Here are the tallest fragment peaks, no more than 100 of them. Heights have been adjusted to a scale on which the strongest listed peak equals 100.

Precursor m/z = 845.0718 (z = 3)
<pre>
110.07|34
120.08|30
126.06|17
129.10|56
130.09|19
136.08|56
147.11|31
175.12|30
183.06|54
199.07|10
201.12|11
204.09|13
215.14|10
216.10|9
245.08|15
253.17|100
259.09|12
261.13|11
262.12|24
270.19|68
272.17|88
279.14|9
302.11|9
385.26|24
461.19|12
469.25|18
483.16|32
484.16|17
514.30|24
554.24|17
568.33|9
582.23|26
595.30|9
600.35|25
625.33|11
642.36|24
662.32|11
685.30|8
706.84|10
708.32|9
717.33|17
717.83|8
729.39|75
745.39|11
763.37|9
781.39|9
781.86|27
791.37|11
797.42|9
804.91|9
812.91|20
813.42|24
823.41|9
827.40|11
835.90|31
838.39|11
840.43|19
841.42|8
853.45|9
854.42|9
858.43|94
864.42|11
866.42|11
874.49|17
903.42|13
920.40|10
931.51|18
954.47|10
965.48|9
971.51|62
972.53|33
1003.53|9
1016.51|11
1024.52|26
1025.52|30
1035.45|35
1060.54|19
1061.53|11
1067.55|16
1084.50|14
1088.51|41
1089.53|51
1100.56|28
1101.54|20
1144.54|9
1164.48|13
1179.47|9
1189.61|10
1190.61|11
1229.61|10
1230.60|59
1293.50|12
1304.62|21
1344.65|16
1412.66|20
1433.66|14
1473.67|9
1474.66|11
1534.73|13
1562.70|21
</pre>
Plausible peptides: {"LRPPPPSEGEEDEELESQELPR": "99%"}
Molecular formula: C107H169N29O42
Mass error: -1.7 ppm
Bonds covered: 16 of 21
Source protein: A disintegrin and metalloproteinase with thrombospondin motifs 19 (ADAMTS19, Q8TE59)
Location: 109-130
Species: Homo sapiens
Measured neutral mass: 2532.194 Da
Stretches of unproven order: L1-R2, P5-E8
Annotated peaks: y1 at 175.12, internal SQ at 216.10, internal ED at 245.08, b2-NH3 at 253.17, internal EE at 259.09, b2 at 270.19, y2 at 272.17, y3 at 385.26, y4 at 514.30, b11++ at 595.30, y5-NH3 at 625.33, y5 at 642.36, b13-H2O++ at 708.32, b13++ at 717.33, y6 at 729.39, b14++ at 781.86, b15++ at 838.39, y7-H2O at 840.43, y7-NH3 at 841.42, y7 at 858.43, b8 at 874.49, b9 at 931.51, y8 at 971.51, y18++ at 1035.45, b10 at 1060.54, y9 at 1100.56, b11 at 1189.61, b11 isotope at 1190.61, y10 at 1229.61, b12 at 1304.62, y11 at 1344.65, b13 at 1433.66, y12 at 1473.67, b14 at 1562.70

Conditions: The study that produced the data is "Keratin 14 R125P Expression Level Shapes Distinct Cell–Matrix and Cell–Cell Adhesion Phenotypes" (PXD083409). Material from Homo sapiens was analysed. Recorded for this sample: material: integrin adhesion complexes from keratinocytes; time: 72 h culture; extract: DTBP-crosslinked integrin adhesion complex isolation, in-gel trypsin digestion. The digestion used trypsin. MS/MS acquired on Q Exactive HF.